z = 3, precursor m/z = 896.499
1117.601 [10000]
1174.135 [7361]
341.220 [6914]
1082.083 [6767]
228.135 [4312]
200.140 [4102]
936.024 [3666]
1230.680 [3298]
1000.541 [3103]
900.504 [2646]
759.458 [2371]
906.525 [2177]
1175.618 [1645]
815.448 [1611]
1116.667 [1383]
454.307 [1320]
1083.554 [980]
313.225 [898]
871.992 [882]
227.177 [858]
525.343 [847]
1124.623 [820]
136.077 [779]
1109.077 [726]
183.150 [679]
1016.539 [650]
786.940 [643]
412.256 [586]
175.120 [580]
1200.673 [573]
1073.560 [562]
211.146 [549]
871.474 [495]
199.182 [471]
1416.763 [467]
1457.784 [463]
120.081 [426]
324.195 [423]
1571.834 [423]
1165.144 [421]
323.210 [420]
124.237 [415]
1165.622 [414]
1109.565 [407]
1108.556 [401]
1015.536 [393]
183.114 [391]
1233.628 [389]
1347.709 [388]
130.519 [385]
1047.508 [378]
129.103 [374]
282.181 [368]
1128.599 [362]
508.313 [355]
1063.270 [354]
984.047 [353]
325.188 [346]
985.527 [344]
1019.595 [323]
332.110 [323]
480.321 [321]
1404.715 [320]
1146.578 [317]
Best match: NLLLAYEAGLGRGENPIFPNIIFR, 99%
PTMs: none
Chemical formula: C125H195N33O33
Cleavages seen: 17 of 23
Precursor neutral mass: 2686.475 Da
Explained peaks:
175.120 → y1 +R
759.458 → y6
906.525 → y7 +F
1019.595 → y8 +I
1116.667 → y9 +P
1416.763 → y12 +GEN
786.940 → y13^2 +R
815.448 → y14^2 +G
871.992 → y15^2 +L
900.504 → y16^2 +G
936.024 → y17^2 +A
1000.541 → y18^2 +E
1082.083 → y19^2 +Y
1117.601 → y20^2 +A
1174.135 → y21^2 +L
1230.680 → y22^2 +L
228.135 → b2 +NL
341.220 → b3 +L
454.307 → b4 +L
525.343 → b5 +A
1457.784 → b14
1571.834 → b15 +N
1073.560 → y19-NH3^2
1109.077 → y20-NH3^2
1165.144 → y21-H2O^2
1165.622 → y21-NH3^2
323.210 → b3-H2O
324.195 → b3-NH3
508.313 → b5-NH3
871.474 → b8-NH3
200.140 → a2
313.225 → a3
183.150 → internal-PI-CO
199.182 → internal-LL-CO
211.146 → internal-PI
227.177 → internal-LL
325.188 → internal-NPI
120.081 → immonium F
136.077 → immonium Y

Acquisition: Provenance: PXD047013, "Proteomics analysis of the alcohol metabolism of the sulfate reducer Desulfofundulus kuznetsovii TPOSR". Sample organism: Desulfofundulus sp. TPOSR. Conditions of this sample: strain: TPOSR (DSM 110707); genome: GCF_011393055.1; material: cells; treatment: lactate (20 mM) as electron donor; time: mid-exponential phase. Protein cleavage by trypsin. Setup: Orbitrap Exploris 480, HCD.